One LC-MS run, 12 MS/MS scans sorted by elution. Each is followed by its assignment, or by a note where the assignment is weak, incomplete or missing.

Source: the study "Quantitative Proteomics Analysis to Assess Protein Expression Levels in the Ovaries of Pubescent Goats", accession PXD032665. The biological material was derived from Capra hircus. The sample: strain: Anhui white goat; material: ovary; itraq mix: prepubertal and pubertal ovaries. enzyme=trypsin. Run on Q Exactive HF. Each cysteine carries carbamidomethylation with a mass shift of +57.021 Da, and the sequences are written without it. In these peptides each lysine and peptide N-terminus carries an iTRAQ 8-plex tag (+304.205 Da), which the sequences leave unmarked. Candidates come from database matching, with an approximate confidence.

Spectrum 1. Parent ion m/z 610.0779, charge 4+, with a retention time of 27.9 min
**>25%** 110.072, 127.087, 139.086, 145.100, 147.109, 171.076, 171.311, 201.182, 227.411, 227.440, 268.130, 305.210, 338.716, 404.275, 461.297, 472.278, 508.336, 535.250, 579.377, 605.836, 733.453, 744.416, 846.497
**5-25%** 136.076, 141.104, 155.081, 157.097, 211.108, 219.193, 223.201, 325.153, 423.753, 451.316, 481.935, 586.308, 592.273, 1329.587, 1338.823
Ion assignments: 127.087 = internal-GP-CO, 155.081 = internal-GP, 171.076 = internal-GP[+15.9949], 211.108 = internal-PP[+15.9949], 268.130 = internal-P[+15.9949]GP, 305.210 = whole tag, 338.716 = y4^2+, 404.275 = b1, 423.753 = y6^2+, 451.316 = y1, 461.297 = b2, 472.278 = y7^2+, 508.336 = y2, 535.250 = internal-PP[+15.9949]GPP[+15.9949]G, 579.377 = y3, 605.836 = y10^2+, 733.453 = y5, 744.416 = b5, 846.497 = y6
First choice: VGP[+15.9949]P[+15.9949]GPSGNAGPP[+15.9949]GPP[+15.9949]GPAGK [0.65]

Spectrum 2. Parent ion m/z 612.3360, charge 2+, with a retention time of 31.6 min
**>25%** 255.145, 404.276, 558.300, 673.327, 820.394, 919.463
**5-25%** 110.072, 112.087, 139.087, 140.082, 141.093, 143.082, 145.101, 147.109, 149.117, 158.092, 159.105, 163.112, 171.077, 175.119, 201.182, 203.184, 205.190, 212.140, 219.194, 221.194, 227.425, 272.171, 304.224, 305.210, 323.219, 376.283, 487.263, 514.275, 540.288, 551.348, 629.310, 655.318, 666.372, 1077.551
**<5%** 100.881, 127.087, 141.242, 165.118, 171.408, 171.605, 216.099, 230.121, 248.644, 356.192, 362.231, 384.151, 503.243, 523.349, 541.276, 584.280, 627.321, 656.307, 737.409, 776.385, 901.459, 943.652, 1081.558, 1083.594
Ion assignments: 112.087 = immonium R-NH3, 158.092 = y1-NH3, 175.119 = y1, 216.099 = internal-GGT, 255.145 = y2-NH3, 272.171 = y2, 305.210 = whole tag, 356.192 = y3-NH3, 376.283 = a1, 404.276 = b1, 487.263 = y5, 523.349 = a2, 540.288 = y6-H2O, 541.276 = y6-NH3, 551.348 = b2, 558.300 = y6, 655.318 = y7-H2O, 656.307 = y7-NH3, 666.372 = b3, 673.327 = y7, 737.409 = b4, 820.394 = y8
First choice: VFN[+0.9840]AGGTPR [0.99]
Mods: deamidation on N3
Cleavages seen: 6 of 8
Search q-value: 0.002

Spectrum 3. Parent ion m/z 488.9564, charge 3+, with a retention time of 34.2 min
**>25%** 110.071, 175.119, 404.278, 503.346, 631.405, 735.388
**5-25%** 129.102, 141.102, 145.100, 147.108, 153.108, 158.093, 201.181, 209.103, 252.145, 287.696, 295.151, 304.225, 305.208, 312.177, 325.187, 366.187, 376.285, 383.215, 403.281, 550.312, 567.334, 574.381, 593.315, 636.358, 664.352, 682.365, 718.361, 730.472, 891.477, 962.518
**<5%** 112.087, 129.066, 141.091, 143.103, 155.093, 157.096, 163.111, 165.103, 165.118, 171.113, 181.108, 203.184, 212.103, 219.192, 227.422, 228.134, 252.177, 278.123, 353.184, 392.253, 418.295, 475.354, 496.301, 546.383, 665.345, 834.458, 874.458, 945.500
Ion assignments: 110.071 = immonium H, 112.087 = immonium R-NH3, 129.066 = internal-AG, 129.102 = internal-GV-CO, 157.096 = internal-GV, 158.093 = y1-NH3, 171.113 = internal-VA, 175.119 = y1, 181.108 = internal-AH-CO, 209.103 = internal-AH, 228.134 = internal-VAG, 295.151 = y2-NH3, 312.177 = y2, 353.184 = internal-AN[-17.0265]AL, 366.187 = y3-NH3, 376.285 = a1, 383.215 = y3, 404.278 = b1, 475.354 = a2, 496.301 = y4, 503.346 = b2, 546.383 = a3, 550.312 = y5-NH3, 567.334 = y5, 574.381 = b3, 631.405 = b4, 664.352 = y6, 718.361 = y7-NH3, 730.472 = b5, 735.388 = y7, 834.458 = y8, 874.458 = y9-NH3, 891.477 = y9, 945.500 = y10-NH3, 962.518 = y10
First choice: VVAGVAN[-17.0265]ALAHR [0.75]

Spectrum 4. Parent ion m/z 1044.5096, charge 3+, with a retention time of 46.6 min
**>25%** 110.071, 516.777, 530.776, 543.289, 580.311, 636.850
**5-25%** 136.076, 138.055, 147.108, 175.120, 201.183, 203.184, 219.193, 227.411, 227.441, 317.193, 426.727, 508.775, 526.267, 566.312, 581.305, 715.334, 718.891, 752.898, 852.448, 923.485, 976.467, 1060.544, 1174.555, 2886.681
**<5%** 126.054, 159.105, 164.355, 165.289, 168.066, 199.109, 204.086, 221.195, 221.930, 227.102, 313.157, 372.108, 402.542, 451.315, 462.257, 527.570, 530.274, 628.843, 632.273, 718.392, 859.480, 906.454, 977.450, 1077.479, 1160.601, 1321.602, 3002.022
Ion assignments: 110.071 = immonium H, 136.076 = immonium Y, 175.120 = y1, 199.109 = internal-PT, 227.102 = internal-PE, 317.193 = y3, 426.727 = b4^2+, 526.267 = y5-NH3, 530.776 = b6^2+, 543.289 = y5, 580.311 = b7^2+, 636.850 = b8^2+, 715.334 = y7, 718.392 = b9^2+, 718.891 = b9^2+ M+1, 752.898 = b10-H2O^2+, 852.448 = b4, 906.454 = b5-NH3, 923.485 = b5, 977.450 = y18-H2O^2+, 1060.544 = b6, 1077.479 = y10, 1174.555 = y11, 1321.602 = y12
First choice: FREDAHVLYSSEAFPTNFGDPEAAR as its M+1 isotope [0.99]
Mods: only the fixed ones
Cleavages seen: 13 of 24
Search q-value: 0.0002
Taxon: Capra hircus

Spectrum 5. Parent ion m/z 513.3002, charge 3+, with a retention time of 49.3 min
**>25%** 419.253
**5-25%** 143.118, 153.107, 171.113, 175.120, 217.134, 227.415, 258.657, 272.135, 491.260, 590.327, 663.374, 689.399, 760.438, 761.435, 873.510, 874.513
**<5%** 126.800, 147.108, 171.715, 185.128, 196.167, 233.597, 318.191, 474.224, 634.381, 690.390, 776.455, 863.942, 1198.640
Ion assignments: 143.118 = internal-AV-CO, 171.113 = internal-AV, 175.120 = y1, 185.128 = internal-LA, 272.135 = y2-NH3, 419.253 = b1, 474.224 = y4-NH3, 491.260 = y4, 590.327 = y5, 663.374 = b3, 689.399 = y6, 760.438 = y7, 761.435 = y7 M+1, 776.455 = b4, 873.510 = y8, 874.513 = y8 M+1
First choice: NPFLAVVTTNR as its M+2 isotope [0.99]
Mods: only the fixed ones
Cleavages seen: 7 of 10
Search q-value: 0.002
Taxon: Capra hircus

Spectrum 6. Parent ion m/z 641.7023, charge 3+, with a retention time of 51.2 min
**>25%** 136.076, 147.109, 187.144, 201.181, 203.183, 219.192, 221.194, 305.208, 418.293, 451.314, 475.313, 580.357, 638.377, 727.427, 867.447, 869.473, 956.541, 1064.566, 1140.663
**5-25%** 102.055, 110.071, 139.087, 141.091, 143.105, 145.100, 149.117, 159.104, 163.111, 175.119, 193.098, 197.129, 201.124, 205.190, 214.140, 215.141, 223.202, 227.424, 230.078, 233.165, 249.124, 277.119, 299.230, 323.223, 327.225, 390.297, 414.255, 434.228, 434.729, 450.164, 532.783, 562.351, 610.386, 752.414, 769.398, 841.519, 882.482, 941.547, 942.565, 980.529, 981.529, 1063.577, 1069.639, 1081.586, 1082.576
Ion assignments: 102.055 = immonium E, 136.076 = immonium Y, 230.078 = internal-ND, 305.208 = whole tag, 390.297 = a1, 418.293 = b1, 451.314 = y1, 475.313 = b2, 562.351 = y2-H2O, 580.357 = y2, 610.386 = a3, 638.377 = b3, 727.427 = y3, 752.414 = b4, 867.447 = b5, 941.547 = y5, 980.529 = b6, 981.529 = b6 M+1, 1063.577 = b7-H2O, 1064.566 = b7-NH3, 1081.586 = b7
First choice: LGYNDITIFEK as its M+2 isotope [0.99]
Mods: only the fixed ones
Cleavages seen: 10 of 10
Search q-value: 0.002

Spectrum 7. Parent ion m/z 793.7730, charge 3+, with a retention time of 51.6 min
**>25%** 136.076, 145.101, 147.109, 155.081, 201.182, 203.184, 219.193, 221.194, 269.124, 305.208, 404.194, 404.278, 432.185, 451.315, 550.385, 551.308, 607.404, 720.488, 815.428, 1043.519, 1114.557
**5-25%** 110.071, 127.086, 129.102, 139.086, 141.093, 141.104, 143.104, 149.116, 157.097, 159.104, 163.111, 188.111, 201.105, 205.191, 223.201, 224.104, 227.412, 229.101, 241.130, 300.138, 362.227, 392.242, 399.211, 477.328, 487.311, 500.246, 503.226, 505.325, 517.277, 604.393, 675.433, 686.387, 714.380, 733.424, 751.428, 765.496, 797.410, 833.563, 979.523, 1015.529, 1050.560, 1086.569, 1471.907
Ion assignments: 136.076 = immonium Y, 269.124 = internal-PGN, 300.138 = internal-PMA, 404.278 = b1, 432.185 = internal-PGNY, 451.315 = y1, 550.385 = y2, 551.308 = b2, 607.404 = y3, 686.387 = a3, 714.380 = b3, 720.488 = y4, 751.428 = b4-CH4SO, 797.410 = b4-H2O, 815.428 = b4, 833.563 = y5, 979.523 = y15-NH3^2+, 1043.519 = b6, 1050.560 = b7-CH4SO, 1114.557 = b7
First choice: VM[+15.9949]YTPMAPGNYLIGVK as its M+1 isotope [0.98]
Mods: oxidation on M2
Cleavages seen: 11 of 15
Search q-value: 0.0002

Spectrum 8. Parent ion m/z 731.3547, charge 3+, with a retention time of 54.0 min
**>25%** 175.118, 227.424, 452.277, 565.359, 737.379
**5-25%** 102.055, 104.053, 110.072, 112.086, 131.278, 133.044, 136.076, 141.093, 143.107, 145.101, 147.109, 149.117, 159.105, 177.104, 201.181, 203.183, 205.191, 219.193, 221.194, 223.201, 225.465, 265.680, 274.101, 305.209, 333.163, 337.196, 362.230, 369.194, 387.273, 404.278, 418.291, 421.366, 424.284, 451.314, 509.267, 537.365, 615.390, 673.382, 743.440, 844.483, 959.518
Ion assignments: 104.053 = immonium M, 112.086 = immonium R-NH3, 133.044 = immonium C(cam), 175.118 = y1, 274.101 = internal-DTG, 362.230 = b1, 387.273 = y3, 509.267 = b2, 615.390 = y5, 673.382 = b4-CH4SO, 737.379 = b4, 743.440 = y7, 844.483 = y8, 959.518 = y9
First choice: GM[+15.9949]LDMCGFDTGALDVIR as its M+1 isotope [0.99]
Mods: oxidation on M2
Cleavages seen: 9 of 16
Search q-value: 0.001

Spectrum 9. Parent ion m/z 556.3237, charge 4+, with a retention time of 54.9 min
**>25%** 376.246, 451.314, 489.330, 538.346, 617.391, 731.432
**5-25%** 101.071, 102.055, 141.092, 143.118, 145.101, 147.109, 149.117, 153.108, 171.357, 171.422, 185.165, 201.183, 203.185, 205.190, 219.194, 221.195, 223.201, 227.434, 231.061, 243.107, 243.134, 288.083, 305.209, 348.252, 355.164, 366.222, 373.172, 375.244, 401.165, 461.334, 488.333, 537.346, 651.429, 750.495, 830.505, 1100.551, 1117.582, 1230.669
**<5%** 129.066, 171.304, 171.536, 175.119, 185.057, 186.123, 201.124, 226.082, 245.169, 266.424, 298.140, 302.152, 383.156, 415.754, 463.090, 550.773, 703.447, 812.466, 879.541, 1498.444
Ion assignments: 101.071 = immonium Q, 102.055 = immonium E, 201.124 = internal-LS, 231.061 = internal-N[+0.9840]D, 243.107 = internal-QN, 243.134 = internal-LE, 288.083 = internal-N[+0.9840]DG, 305.209 = whole tag, 348.252 = a1, 376.246 = b1, 401.165 = internal-N[+0.9840]DGI, 451.314 = y1, 461.334 = a2, 489.330 = b2, 538.346 = y2, 617.391 = b3, 651.429 = y3, 731.432 = b4, 750.495 = y4, 830.505 = b5, 879.541 = y5, 1100.551 = b8-NH3, 1117.582 = b8, 1230.669 = b9
First choice: AIQNVN[+0.9840]DGILEVLSK [0.90]
Mods: deamidation on N6
Cleavages seen: 12 of 14

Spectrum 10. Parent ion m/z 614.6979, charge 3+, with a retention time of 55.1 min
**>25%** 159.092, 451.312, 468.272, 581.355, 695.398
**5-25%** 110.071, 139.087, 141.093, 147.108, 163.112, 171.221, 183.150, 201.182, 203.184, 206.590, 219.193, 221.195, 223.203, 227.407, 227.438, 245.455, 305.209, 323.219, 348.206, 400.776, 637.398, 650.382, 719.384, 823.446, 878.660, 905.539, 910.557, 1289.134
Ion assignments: 159.092 = immonium W, 305.209 = whole tag, 451.312 = y1, 468.272 = b1, 581.355 = b2, 637.398 = y2, 695.398 = b3, 823.446 = y4, 905.539 = b5
First choice: YLNPLLGEWK as its M+1 isotope [0.99]
Mods: only the fixed ones
Cleavages seen: 7 of 9
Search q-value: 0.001

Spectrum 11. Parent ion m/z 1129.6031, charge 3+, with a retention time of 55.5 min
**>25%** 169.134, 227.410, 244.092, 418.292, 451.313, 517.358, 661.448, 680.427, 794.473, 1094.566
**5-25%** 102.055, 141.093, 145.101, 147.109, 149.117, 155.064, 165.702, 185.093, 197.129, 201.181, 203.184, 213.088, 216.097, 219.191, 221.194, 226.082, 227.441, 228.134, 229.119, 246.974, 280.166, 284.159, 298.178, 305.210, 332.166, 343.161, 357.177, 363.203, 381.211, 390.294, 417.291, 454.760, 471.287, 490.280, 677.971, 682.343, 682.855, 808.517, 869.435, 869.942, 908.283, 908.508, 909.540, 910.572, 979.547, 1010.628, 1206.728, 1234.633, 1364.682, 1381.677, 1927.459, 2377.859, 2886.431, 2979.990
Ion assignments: 102.055 = immonium E, 216.097 = internal-NE-CO, 226.082 = internal-NE-H2O, 228.134 = internal-IN, 244.092 = internal-NE, 305.210 = whole tag, 343.161 = internal-NEV, 390.294 = a1, 418.292 = b1, 451.313 = y1, 517.358 = b2, 661.448 = y3, 680.427 = b3, 794.473 = b4, 808.517 = y4, 908.508 = b5, 979.547 = b6, 1094.566 = b7, 1206.728 = y8, 1234.633 = b9-H2O, 1381.677 = b10
First choice: IVYNNADGTEINEVEVDPVTTFPLK as its M+1 isotope [0.98]
Mods: only the fixed ones
Cleavages seen: 12 of 24
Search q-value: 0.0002
Taxon: Capra hircus

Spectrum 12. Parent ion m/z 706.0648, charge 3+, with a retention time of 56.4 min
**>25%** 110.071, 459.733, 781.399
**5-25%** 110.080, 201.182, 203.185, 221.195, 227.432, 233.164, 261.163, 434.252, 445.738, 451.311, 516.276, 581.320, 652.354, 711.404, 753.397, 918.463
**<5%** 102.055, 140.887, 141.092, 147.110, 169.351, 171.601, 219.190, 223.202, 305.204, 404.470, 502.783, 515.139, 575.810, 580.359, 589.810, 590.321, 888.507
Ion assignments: 102.055 = immonium E, 110.071 = immonium H, 434.252 = b1, 451.311 = y1, 459.733 = b5^2+, 516.276 = b6^2+, 580.359 = y2, 581.320 = b2, 589.810 = b7^2+, 652.354 = b3, 711.404 = y3, 781.399 = b4, 918.463 = b5
First choice: EFAEHIFLLMEK as its M+1 isotope [0.99]
Mods: only the fixed ones
Cleavages seen: 10 of 11
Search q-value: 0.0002
Taxon: Capra hircus